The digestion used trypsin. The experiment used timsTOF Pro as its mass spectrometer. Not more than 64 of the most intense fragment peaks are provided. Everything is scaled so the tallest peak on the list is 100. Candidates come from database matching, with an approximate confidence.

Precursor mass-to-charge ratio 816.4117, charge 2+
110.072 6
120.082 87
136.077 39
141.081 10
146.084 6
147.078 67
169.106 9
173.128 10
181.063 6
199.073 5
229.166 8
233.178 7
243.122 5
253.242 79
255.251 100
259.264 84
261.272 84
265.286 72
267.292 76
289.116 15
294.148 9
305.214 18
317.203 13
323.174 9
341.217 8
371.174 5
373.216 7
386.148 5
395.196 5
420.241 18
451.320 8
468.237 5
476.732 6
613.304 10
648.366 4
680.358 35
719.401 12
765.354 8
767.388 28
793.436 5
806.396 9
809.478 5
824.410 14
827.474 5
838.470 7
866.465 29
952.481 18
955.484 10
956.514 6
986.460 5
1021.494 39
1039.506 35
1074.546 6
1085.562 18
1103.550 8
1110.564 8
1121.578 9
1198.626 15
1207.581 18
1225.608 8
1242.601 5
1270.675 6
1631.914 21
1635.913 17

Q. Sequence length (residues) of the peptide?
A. Length: 12 residues.

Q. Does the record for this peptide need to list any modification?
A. Yes, this peptide carries a TMTpro tag on the N-terminus.

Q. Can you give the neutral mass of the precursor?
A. Result 1630.809 Da; calc: (m/z − 1.00728) × 2.

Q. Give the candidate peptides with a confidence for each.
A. (+304.21)-DPYSGQSVSLFQ
Conf.: very high, 99%

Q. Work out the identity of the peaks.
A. y1 at 147.078, y2 at 294.148, b1 at 420.241, b3 at 680.358, b4 at 767.388, b5 at 824.410, b6 at 952.481, b7 at 1039.506, b9 at 1225.608, b5-H2O at 806.396, b7-H2O at 1021.494, b9-H2O at 1207.581, immonium F at 120.082, immonium Y at 136.077, intact tag at 305.214

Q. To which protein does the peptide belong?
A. Plectin (PLEC, Q9JI55), residues 3033 to 3044; the same sequence is also encoded elsewhere (other genes: 2).

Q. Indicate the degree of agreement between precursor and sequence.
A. A theoretical m/z of 816.4154 puts the error at -4.6 ppm.

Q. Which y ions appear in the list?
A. y1 and y2.

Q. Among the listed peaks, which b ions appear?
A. b1, b3, b4, b5, b6, b7 and b9.